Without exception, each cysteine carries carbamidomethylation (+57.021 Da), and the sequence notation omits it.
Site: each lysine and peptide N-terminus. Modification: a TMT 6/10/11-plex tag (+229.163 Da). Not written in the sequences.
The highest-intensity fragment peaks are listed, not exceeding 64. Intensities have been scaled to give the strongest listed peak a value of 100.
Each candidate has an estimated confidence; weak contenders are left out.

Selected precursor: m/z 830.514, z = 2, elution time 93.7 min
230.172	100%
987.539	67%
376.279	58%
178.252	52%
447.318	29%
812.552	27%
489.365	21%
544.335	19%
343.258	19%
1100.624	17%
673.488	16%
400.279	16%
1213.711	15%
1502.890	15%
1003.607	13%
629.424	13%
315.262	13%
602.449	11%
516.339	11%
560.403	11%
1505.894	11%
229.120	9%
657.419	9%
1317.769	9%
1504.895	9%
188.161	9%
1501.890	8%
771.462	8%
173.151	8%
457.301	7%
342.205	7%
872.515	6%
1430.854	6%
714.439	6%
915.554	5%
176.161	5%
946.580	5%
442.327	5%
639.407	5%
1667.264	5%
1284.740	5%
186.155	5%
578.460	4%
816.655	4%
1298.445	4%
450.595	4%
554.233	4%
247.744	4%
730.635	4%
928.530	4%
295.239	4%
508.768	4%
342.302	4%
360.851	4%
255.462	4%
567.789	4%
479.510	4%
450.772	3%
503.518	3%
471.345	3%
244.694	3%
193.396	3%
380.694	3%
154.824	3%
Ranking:
1. LGGSLGGTDIIAK	almost certain
Elemental formula: C68[13C]8H132N16[15N]2O22; Theoretical neutral mass: 1658.9973 Da; Backbone bonds with an ion: 12 of 12; Protein match: DUF2179 domain-containing protein (Dhaf_2836, B8FXE1); Residues: 129-141; Stretches of unproven order: none
Annotated peaks:
230.172	100% <whole tag>
987.539	67% <b_9>
376.279	58% <y_1>
178.252	52% <unknown>
447.318	29% <y_2>
812.552	27% <unknown>
489.365	21% <unknown>
544.335	19% <b_4>
343.258	19% <b_1>
1100.624	17% <b_10>
673.488	16% <y_4>
400.279	16% <b_2>
1213.711	15% <b_11>
1502.890	15% <unknown>
1003.607	13% <y_8>
629.424	13% <a_5>
315.262	13% <a_1>
602.449	11% <unknown>
516.339	11% <a_4>
560.403	11% <y_3>
1505.894	11% <unknown>
229.120	9% <int(DI)>
657.419	9% <b_5>
1317.769	9% <y_12>
1504.895	9% <unknown>
188.161	9% <unknown>
1501.890	8% <unknown>
771.462	8% <b_7>
173.151	8% <unknown>
457.301	7% <b_3>
342.205	7% <int(DII)>
872.515	6% <b_8>
1430.854	6% <unknown>
714.439	6% <b_6>
915.554	5% <unknown>
176.161	5% <unknown>
946.580	5% <y_7>
442.327	5% <unknown>
639.407	5% <b_5-18>
1667.264	5% <unknown>
1284.740	5% <b_12>
186.155	5% <unknown>
578.460	4% <unknown>
816.655	4% <unknown>
1298.445	4% <unknown>
450.595	4% <unknown>
554.233	4% <unknown>
247.744	4% <unknown>
730.635	4% <unknown>
928.530	4% <unknown>
295.239	4% <unknown>
508.768	4% <unknown>
342.302	4% <unknown>
360.851	4% <unknown>
255.462	4% <unknown>
567.789	4% <unknown>
479.510	4% <unknown>
450.772	3% <unknown>
503.518	3% <unknown>
471.345	3% <unknown>
244.694	3% <unknown>
193.396	3% <unknown>
380.694	3% <unknown>
154.824	3% <unknown>

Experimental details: Material from Desulfitobacterium hafniense DCB-2 was analysed. Sample conditions: strain: DCB-2; material: cells; extract: OFF-Gel peptide fraction; fraction: 06. Enzyme used for proteolysis: trypsin. MS2 spectra: HCD, acquired on Orbitrap Fusion Lumos.